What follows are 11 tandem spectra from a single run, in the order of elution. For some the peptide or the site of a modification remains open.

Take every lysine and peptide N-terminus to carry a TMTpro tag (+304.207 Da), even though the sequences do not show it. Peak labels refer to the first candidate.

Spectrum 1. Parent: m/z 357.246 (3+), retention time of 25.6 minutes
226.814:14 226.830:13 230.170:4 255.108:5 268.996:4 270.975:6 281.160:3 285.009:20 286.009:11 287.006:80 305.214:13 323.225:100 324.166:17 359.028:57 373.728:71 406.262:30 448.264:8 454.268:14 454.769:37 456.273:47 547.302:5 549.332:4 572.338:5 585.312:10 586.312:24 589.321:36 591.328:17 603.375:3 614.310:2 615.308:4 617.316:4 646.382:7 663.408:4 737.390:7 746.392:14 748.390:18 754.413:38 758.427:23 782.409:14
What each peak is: nothing assigned
What it could be: no reliable match

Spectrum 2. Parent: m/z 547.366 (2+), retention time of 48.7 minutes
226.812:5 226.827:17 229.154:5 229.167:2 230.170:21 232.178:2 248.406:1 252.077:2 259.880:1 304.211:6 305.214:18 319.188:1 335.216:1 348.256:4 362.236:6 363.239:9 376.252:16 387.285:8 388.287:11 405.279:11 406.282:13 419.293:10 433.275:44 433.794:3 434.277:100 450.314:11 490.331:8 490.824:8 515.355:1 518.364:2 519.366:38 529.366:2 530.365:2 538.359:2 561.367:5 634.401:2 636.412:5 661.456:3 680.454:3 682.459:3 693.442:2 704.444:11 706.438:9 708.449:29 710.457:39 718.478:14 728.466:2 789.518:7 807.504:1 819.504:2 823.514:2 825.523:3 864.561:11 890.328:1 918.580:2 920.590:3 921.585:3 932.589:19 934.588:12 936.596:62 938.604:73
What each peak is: nothing assigned
What it could be: unknown

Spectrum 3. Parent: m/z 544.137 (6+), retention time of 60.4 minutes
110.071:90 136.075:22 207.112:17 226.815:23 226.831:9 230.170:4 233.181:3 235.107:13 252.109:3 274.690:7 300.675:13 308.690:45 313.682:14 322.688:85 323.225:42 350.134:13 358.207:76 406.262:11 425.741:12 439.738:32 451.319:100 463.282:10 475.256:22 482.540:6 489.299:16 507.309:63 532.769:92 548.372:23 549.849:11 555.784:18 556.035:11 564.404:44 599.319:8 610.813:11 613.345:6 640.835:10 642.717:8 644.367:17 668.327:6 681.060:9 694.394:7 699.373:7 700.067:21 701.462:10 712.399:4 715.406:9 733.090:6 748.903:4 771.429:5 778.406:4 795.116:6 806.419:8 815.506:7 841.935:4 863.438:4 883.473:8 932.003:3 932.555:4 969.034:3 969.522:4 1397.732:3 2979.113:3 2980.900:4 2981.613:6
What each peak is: nothing assigned
What it could be: none found

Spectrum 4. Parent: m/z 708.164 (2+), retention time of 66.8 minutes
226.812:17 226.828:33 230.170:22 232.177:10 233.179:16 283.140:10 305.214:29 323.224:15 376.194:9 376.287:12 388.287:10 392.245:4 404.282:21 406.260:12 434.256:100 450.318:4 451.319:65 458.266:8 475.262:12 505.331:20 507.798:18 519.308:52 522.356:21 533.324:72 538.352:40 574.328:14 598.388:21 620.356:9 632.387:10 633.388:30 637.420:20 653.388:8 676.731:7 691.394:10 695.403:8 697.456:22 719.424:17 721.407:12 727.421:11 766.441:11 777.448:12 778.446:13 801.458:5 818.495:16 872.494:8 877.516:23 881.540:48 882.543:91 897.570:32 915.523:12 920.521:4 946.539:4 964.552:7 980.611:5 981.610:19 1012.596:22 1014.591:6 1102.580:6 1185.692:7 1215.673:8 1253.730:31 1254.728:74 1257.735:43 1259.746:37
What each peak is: nothing assigned
What it could be: unknown

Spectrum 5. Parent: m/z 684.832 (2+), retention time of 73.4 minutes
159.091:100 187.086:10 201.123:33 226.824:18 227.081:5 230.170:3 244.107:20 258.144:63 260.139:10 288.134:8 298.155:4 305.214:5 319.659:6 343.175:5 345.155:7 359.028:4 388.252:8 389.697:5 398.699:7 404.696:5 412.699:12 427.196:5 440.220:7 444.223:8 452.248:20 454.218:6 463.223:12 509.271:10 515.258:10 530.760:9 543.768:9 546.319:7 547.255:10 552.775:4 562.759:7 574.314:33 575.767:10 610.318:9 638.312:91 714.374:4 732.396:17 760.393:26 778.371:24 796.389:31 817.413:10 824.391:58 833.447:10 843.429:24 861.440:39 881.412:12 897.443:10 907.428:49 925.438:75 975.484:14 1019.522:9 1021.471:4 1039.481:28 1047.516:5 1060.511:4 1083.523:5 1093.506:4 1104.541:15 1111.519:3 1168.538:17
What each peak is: nothing assigned
What it could be: no reliable match

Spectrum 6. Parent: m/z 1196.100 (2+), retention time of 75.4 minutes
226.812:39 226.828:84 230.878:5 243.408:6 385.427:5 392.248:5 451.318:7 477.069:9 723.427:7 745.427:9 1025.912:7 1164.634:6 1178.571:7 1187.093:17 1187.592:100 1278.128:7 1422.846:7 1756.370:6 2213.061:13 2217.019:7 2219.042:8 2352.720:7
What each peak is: nothing assigned
What it could be: unidentified

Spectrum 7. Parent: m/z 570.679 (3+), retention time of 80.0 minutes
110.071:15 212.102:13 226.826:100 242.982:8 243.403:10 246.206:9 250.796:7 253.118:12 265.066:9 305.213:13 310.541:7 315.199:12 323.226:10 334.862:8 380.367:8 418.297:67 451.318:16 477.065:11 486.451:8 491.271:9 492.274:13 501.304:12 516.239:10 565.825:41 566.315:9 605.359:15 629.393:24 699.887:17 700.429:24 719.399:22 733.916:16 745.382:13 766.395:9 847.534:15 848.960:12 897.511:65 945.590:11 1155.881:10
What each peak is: nothing assigned
What it could be: no reliable match

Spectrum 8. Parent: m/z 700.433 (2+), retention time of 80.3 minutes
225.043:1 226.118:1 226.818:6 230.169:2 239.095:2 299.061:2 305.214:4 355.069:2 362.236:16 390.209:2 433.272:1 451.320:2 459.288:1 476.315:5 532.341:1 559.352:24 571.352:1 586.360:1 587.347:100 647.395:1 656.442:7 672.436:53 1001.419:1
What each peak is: nothing assigned
What it could be: unknown

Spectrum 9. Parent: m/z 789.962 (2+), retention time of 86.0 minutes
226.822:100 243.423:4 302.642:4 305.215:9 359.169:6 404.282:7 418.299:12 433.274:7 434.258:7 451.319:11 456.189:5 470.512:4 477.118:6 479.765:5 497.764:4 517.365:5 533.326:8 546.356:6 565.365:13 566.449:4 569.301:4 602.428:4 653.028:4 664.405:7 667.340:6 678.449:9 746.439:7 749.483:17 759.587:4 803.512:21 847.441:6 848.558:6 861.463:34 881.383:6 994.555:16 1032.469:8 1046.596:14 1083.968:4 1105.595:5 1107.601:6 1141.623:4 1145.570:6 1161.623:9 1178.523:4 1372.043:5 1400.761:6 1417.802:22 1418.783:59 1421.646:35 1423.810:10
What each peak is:
| m/z | ion |
|---|---|
| 803.512 | y7 |
| 1046.596 | y9 +QD |
| 1161.623 | y10 +D |
| 418.299 | b1 +I |
| 533.326 | b2 +D |
| 847.441 | b5 +QDA |
| 1107.601 | b7 +FL |
| 305.215 | whole tag |
What it could be:
1. IDQDAFLLIAR | medium
Likely interfering peptide: QLAEDPFNNWVALNK (3+, m/z 789.77): y1 451.319, b2 546.356, y2 565.365, y3 678.449, b4 746.439, y4 749.483, b5 861.463

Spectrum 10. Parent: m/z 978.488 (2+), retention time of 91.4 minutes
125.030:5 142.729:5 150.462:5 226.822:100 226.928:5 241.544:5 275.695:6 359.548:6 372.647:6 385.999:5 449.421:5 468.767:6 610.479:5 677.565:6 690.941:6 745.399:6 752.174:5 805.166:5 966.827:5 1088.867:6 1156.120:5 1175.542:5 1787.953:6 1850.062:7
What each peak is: nothing assigned
What it could be: not identified

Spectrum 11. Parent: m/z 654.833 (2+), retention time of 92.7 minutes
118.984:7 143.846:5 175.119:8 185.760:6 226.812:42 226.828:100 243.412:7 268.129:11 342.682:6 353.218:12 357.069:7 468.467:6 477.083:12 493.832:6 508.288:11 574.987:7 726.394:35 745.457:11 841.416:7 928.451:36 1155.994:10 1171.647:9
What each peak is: nothing assigned
What it could be: no reliable match

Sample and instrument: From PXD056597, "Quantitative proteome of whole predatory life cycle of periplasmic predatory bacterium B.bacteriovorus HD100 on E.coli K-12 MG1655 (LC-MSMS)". This one is from Bdellovibrio bacteriovorus HD100. Conditions of this sample: strain: HD100 and K-12 MG1655; material: cell pellet; genotype: wild type; medium: Ca/HEPES buffer. The digest was prepared with trypsin. Mass spectrometer used: Orbitrap Fusion Lumos.